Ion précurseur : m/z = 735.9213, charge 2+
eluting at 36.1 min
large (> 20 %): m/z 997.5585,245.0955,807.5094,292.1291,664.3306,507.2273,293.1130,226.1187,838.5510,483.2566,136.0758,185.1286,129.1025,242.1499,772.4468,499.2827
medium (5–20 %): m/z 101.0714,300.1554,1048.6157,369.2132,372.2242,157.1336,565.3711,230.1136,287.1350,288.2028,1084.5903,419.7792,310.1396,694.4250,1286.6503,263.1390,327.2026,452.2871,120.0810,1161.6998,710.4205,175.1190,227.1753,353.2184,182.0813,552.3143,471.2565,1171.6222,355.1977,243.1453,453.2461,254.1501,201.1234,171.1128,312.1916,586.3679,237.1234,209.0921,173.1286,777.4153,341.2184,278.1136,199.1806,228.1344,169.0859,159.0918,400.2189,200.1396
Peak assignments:
| m/z | ion |
|---|---|
| 101.0714 | immonium Q |
| 136.0758 | immonium Y |
| 182.0813 | y1 |
| 226.1187 | b2-NH3 |
| 243.1453 | b2 |
| 254.1501 | int PGV |
| 292.1291 | y2-H2O |
| 293.1130 | y2-NH3 |
| 310.1396 | y2 |
| 353.2184 | int PGVV |
| 355.1977 | int LPSG |
| 452.2871 | int PGVVV |
| 483.2566 | int PSGLQ |
| 565.3711 | int PGVVVL |
| 664.3306 | y6 |
| 694.4250 | b7 |
| 777.4153 | y7 |
| 807.5094 | b8 |
| 1048.6157 | b11 |
| 1161.6998 | b12 |
Potential peptides:
1. NKPGVVVLPSGLQY 0.90
Theoretical neutral mass: 1469.8242 Da
Explained intensity: 33%
Cleavages seen: 6 of 13
Neutral mass: 1469.828 Da
Cleavage: one end was not made by the enzyme

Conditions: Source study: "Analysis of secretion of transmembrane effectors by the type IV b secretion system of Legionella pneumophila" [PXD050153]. This sample is of Legionella pneumophila origin. The study asks how transmembrane-domain effectors of Legionella pneumophila are secreted by the type IVb (Dot/Icm) secretion system. Bacterial crude membranes were separated on a sucrose density gradient into 12 fractions, and fractions were analysed by in-gel digestion and LC-MS/MS to profile effector localisation. Some inner membrane samples were urea-extracted before analysis. Proteolytic enzyme: trypsin. MS instrument: Q Exactive | fragmentation: HCD.